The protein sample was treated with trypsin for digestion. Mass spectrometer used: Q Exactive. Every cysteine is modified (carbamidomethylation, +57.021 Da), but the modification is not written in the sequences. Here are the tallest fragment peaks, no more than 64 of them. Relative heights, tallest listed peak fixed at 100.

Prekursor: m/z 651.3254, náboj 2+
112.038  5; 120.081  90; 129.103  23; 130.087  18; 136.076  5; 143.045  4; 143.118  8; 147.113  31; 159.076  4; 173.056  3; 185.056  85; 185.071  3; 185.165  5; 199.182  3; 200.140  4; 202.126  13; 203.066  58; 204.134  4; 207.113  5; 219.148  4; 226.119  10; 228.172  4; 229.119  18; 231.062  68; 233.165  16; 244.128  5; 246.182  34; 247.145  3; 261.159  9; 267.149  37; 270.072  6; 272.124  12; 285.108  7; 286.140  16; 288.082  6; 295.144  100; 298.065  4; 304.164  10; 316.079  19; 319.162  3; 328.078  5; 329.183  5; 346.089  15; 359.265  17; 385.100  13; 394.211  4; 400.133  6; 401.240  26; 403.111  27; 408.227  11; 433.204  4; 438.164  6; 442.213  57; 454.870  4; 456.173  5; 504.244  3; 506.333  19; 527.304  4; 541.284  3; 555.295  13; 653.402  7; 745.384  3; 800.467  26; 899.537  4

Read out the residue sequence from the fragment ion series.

The precursor appears at m/z 651.3254 with charge 2+; its neutral mass is 1300.636 Da.

Here is the y series, read from the C-terminus and starting from water plus a proton (19.018):
y1 147.113: +128.095 = K
y2 246.182: +99.069 = V
y3 359.265: +113.083 = L/I
y4 506.333: +147.068 = F
y5 653.402: +147.069 = F
y6 800.467: +147.065 = F
y7 899.537: +99.070 = V
Subtracting the last y ion from MH+: 402.11 = a gap (residues unknown)

Reading the b ions from the N-terminus, with a proton (1.007) as the start:
b2 231.062: +230.055 = a mass that would fit D + D
b3 346.089: +115.027 = D
b4 403.111: +57.022 = G

The steps fix [gap 230.055]DGVFFFLVK, where a mass stands for residues that they leave open. Leu and Ile weigh the same, so both are written L.

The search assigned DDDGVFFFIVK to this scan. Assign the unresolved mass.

The gap of 230.055 is DD, calculated 230.054.
Its calculated mass is 1300.634 Da, and the precursor gives 1300.636.

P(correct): 99%
Interpreted peaks:
int FF	295.144
Imm-F	120.081
b2	231.062
a2	203.066
int FFF	442.213
int FF-CO	267.149
y2	246.182
y1	147.113
b4	403.111
y6	800.467
y1-H2O	129.103
y4	506.333
y1-NH3	130.087
y3	359.265
int FI-CO	233.165
b3	346.089
b4-H2O	385.100
int FFFI	555.295
int DGV	272.124
int FFI	408.227
int GVF	304.164
int FI	261.159
y5	653.402
int DDG	288.082
b3-H2O	328.078
int VFF	394.211
y7	899.537
y2-H2O	228.172
int VF-CO	219.148
int VF	247.145
int DG	173.056
int VFFF	541.284
Probable second peptide in the scan: LTNLFDGLSFVIQANDGK (3+, m/z 651.34): y2 204.134, y3 319.162, b3 329.183, y4 433.204, y5 504.244, y7 745.384